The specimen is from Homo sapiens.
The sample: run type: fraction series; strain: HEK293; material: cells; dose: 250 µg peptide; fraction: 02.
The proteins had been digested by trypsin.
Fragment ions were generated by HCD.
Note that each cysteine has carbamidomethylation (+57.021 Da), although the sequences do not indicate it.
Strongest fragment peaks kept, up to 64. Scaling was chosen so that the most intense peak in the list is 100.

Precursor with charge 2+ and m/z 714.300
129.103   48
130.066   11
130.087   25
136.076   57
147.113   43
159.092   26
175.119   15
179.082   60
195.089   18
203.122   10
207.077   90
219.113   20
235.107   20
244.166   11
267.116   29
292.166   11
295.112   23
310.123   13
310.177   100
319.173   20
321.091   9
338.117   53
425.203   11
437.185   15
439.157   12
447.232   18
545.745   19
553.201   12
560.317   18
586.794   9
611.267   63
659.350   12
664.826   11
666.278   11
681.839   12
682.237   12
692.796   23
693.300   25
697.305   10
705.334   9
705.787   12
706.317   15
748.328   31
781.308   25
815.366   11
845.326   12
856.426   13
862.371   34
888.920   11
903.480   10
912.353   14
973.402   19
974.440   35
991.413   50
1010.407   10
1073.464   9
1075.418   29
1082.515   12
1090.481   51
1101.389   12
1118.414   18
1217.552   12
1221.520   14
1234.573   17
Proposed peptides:
* [+43.0058]-YMVENHGEDYK, 0.99
Modified residues: carbamylation on the N-terminus; Calculated mass: 1426.5823 Da; Cleavages seen: 9 of 10; From protein: Nucleolar protein 16 (NOP16, Q9Y3C1); Position in protein: 121-131; Taxon: Homo sapiens; Precursor neutral mass: 1426.585 Da; Stretches of unproven order: G7-E8
Identified fragments:
y1-H2O+: 129.10
y1-NH3+: 130.09
Y immonium: 136.08
y1+: 147.11
a1+: 179.08
internal HG: 195.09
b1+: 207.08
y2-H2O+: 292.17
a2+: 310.12
y2+: 310.18
b2+: 338.12
y3+: 425.20
b3+: 437.19
internal HGED: 439.16
y9++: 545.75
y5+: 611.27
prec-NH3++: 705.79
y6+: 748.33
y7+: 862.37
y8-H2O+: 973.40
y8+: 991.41
y9-NH3+: 1073.46
y9+: 1090.48
b9-NH3+: 1101.39
b9+: 1118.41
y10+: 1221.52